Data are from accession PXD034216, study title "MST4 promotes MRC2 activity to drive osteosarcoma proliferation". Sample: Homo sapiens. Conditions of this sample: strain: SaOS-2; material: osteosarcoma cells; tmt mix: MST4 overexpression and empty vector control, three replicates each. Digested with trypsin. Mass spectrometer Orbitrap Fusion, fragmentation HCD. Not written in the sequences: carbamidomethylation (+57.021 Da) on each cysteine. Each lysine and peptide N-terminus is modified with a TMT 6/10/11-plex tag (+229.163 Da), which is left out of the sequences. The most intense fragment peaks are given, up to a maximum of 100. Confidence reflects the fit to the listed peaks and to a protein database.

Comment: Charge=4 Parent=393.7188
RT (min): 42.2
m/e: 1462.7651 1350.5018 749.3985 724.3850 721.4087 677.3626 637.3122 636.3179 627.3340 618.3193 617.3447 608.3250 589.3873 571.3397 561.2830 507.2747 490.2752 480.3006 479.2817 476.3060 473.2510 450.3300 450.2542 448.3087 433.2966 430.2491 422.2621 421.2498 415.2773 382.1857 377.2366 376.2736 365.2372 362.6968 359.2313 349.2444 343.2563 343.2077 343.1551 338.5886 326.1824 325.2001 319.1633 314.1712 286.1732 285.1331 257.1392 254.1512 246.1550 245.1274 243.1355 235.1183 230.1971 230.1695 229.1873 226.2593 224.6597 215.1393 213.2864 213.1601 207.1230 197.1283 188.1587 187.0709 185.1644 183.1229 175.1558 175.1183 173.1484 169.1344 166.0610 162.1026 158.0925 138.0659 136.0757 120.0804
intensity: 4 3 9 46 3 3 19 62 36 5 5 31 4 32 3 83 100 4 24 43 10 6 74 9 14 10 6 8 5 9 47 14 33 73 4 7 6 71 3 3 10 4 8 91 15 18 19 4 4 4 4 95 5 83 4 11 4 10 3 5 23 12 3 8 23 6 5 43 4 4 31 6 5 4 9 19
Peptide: YGGELVPHFPAR
Chance of being right: 0.99
Lower-ranked matches: nothing close
PTMs: only the fixed ones; Mass error: +0.1 ppm; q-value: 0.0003; Species: Homo sapiens; Measured neutral mass: 1570.846 Da
Fragment matches: 175.1183 (y1); 246.1550 (y2); 343.2077 (y3); 490.2752 (y4); 627.3340 (y5); 314.1712 (y5++); 724.3850 (y6); 362.6968 (y6++); 450.2542 (b2); 507.2747 (b3); 636.3179 (b4); 749.3985 (b5); 158.0925 (y1-NH3); 326.1824 (y3-NH3); 473.2510 (y4-NH3); 365.2372 (a1); 422.2621 (a2); 479.2817 (a3); 608.3250 (a4); 721.4087 (a5); 169.1344 (internal VP-CO); 185.1644 (internal LV-CO); 187.0709 (internal GE); 197.1283 (internal VP); 207.1230 (internal PH-CO); 213.1601 (internal LV); 215.1393 (internal EL-CO); 235.1183 (internal PH); 243.1355 (internal EL); 245.1274 (internal FP); 257.1392 (internal HF-CO); 285.1331 (internal HF); 382.1857 (internal PHF); 120.0804 (immonium F); 136.0757 (immonium Y); 230.1695 (intact tag)